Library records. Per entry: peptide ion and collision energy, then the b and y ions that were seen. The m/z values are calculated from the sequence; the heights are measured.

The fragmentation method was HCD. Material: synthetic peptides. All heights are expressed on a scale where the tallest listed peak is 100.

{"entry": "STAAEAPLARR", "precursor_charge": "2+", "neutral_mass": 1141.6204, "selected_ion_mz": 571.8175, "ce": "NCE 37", "msms": [[175.119, 100.0, "y1"], [189.087, 36.5, "b2"], [260.124, 55.3, "b3"], [306.701, 43.5, "y5++"], [331.161, 30.6, "b4"], [342.219, 94.1, "y6++"], [406.741, 10.6, "y7++"], [442.259, 14.1, "y8++"], [460.204, 15.3, "b5"], [477.778, 37.6, "y9++"], [528.301, 24.7, "y10++"], [612.394, 61.2, "y5"], [683.431, 40.0, "y6"], [812.474, 28.2, "y7"], [883.511, 28.2, "y8"], [954.548, 17.7, "y9"], [968.516, 15.3, "b10"]]}

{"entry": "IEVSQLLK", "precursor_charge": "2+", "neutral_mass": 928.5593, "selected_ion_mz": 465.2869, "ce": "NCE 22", "msms": [[147.113, 6.0, "y1"], [243.134, 74.0, "b2"], [260.197, 4.0, "y2"], [342.202, 6.0, "b3"], [344.224, 2.0, "y6++"], [373.281, 3.0, "y3"], [408.745, 1.0, "y7++"], [501.340, 2.0, "y4"], [557.293, 1.0, "b5"], [588.372, 25.0, "y5"], [670.377, 3.0, "b6"], [687.440, 100.0, "y6"], [783.461, 2.0, "b7"], [816.483, 28.0, "y7"]]}

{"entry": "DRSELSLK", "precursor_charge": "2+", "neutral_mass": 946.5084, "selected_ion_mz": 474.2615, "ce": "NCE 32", "msms": [[147.113, 75.0, "y1"], [260.197, 21.0, "y2"], [272.135, 4.0, "b2"], [344.667, 7.0, "b6++"], [347.229, 10.0, "y3"], [359.167, 2.0, "b3"], [416.748, 47.0, "y7++"], [460.313, 8.0, "y4"], [488.210, 31.0, "b4"], [601.294, 31.0, "b5"], [676.388, 8.0, "y6"], [688.326, 100.0, "b6"], [801.410, 58.0, "b7"]]}

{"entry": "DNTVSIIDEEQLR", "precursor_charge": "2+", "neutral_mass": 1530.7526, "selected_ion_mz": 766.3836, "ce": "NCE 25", "msms": [[175.119, 6.0, "y1"], [230.077, 17.0, "b2"], [288.203, 5.0, "y2"], [331.125, 38.0, "b3"], [416.262, 6.0, "y3"], [430.193, 15.0, "b4"], [517.225, 7.0, "b5"], [545.304, 6.0, "y4"], [630.309, 4.0, "b6"], [651.849, 1.0, "y11++"], [674.347, 11.0, "y5"], [743.393, 2.0, "b7"], [789.374, 41.0, "y6"], [902.458, 65.0, "y7"], [1015.542, 21.0, "y8"], [1102.574, 100.0, "y9"], [1201.642, 14.0, "y10"], [1302.690, 3.0, "y11"]]}

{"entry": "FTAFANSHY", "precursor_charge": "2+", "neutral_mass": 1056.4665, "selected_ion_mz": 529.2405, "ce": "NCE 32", "msms": [[182.081, 5.0, "y1"], [249.123, 36.0, "b2"], [319.140, 49.0, "y2"], [320.160, 8.0, "b3"], [369.664, 6.0, "y6++"], [406.172, 24.0, "y3"], [520.215, 25.0, "y4"], [591.252, 62.0, "y5"], [738.321, 63.0, "y6"], [809.358, 100.0, "y7"], [910.405, 31.0, "y8"]]}

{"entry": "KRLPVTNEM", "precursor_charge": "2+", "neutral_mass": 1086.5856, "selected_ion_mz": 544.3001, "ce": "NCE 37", "msms": [[150.058, 99.0, "y1"], [279.101, 16.5, "y2"], [285.203, 32.0, "b2"], [297.708, 13.4, "b5++"], [398.287, 25.8, "b3"], [405.253, 11.3, "b7++"], [469.775, 26.8, "b8++"], [594.409, 93.8, "b5"], [695.456, 40.2, "b6"], [809.499, 100.0, "b7"], [938.542, 46.4, "b8"]]}

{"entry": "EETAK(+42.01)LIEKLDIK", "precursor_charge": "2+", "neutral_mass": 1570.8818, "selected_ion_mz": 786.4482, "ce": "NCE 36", "msms": [[147.113, 76.0, "y1"], [259.092, 49.0, "b2"], [260.197, 100.0, "y2"], [360.140, 22.0, "b3"], [375.224, 31.0, "y3"], [431.177, 4.0, "b4"], [488.308, 29.0, "y4"], [571.363, 17.0, "y9++"], [599.340, 43.0, "b10++"], [601.283, 16.0, "b5"], [606.882, 10.0, "y10++"], [616.403, 43.0, "y5"], [657.406, 3.0, "y11++"], [714.367, 13.0, "b6"], [745.445, 49.0, "y6"], [827.451, 7.0, "b7"], [858.529, 75.0, "y7"], [956.494, 3.0, "b8"], [971.614, 76.0, "y8"], [1141.719, 31.0, "y9"], [1197.672, 8.0, "b10"], [1212.756, 15.0, "y10"], [1312.699, 20.0, "b11"], [1313.804, 11.0, "y11"]]}

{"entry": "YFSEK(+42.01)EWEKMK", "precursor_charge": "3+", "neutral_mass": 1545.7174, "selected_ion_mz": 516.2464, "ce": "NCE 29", "msms": [[147.113, 7.0, "y1"], [278.153, 6.0, "y2"], [311.139, 7.0, "b2"], [361.189, 1.0, "y5++"], [406.248, 6.0, "y3"], [510.763, 15.0, "y7++"], [535.291, 6.0, "y4"], [575.284, 6.0, "y8++"], [618.800, 100.0, "y9++"], [692.334, 50.0, "y10++"], [697.319, 1.0, "b5"], [721.370, 11.0, "y5"], [850.413, 10.0, "y6"], [1020.518, 8.0, "y7"], [1149.561, 1.0, "y8"]]}

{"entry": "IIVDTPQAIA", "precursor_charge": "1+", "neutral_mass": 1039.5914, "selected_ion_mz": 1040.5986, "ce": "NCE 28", "msms": [[227.175, 11.0, "b2"], [441.271, 7.0, "b4"], [499.287, 100.0, "y5"], [542.318, 20.0, "b5"], [600.335, 10.0, "y6"], [767.430, 6.0, "b7"], [838.467, 30.0, "b8"], [951.551, 15.0, "b9"]]}

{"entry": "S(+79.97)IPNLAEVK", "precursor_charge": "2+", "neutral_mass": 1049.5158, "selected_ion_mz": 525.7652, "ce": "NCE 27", "msms": [[147.113, 1.0, "y1"], [246.181, 5.0, "y2"], [281.090, 2.0, "b2"], [385.724, 100.0, "y7++"], [446.261, 3.0, "y4"], [559.345, 2.0, "y5"], [673.388, 4.0, "y6"], [770.441, 61.0, "y7"]]}

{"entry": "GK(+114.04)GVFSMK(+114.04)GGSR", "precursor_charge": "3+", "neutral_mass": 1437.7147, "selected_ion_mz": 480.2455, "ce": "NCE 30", "msms": [[175.119, 16.0, "y1"], [300.167, 10.0, "b2"], [309.670, 17.0, "y5++"], [319.172, 10.0, "y3"], [375.190, 15.0, "y6++"], [376.194, 100.0, "y4"], [418.706, 10.0, "y7++"], [456.257, 8.0, "b4"], [492.240, 21.0, "y8++"], [541.774, 7.0, "y9++"], [570.285, 12.0, "y10++"], [589.293, 11.0, "b10++"], [603.325, 10.0, "b5"], [618.332, 47.0, "y5"], [690.357, 12.0, "b6"], [691.354, 5.0, "y11++"], [749.372, 17.0, "y6"], [821.397, 9.0, "b7"], [836.404, 24.0, "y7"], [983.473, 12.0, "y8"]]}

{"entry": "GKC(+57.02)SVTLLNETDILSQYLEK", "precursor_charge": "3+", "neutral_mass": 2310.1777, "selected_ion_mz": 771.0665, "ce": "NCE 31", "msms": [[147.113, 18.0, "y1"], [186.124, 15.0, "b2"], [276.155, 16.0, "y2"], [346.154, 2.0, "b3"], [373.697, 2.0, "b7++"], [389.239, 18.0, "y3"], [430.239, 5.0, "b8++"], [433.186, 5.0, "b4"], [440.742, 2.0, "y7++"], [532.255, 16.0, "b5"], [551.782, 7.0, "b10++"], [552.303, 27.0, "y4"], [605.322, 7.0, "y10++"], [633.302, 13.0, "b6"], [659.819, 7.0, "b12++"], [680.361, 16.0, "y5"], [716.361, 2.0, "b13++"], [746.387, 30.0, "b7"], [767.393, 100.0, "y6"], [859.471, 25.0, "b8"], [880.477, 85.0, "y7"], [973.514, 10.0, "b9"], [993.562, 20.0, "y8"], [1102.556, 5.0, "b10"], [1108.589, 34.0, "y9"], [1209.636, 21.0, "y10"], [1318.631, 13.0, "b12"], [1338.679, 6.0, "y11"], [1431.715, 2.0, "b13"], [1452.722, 6.0, "y12"]]}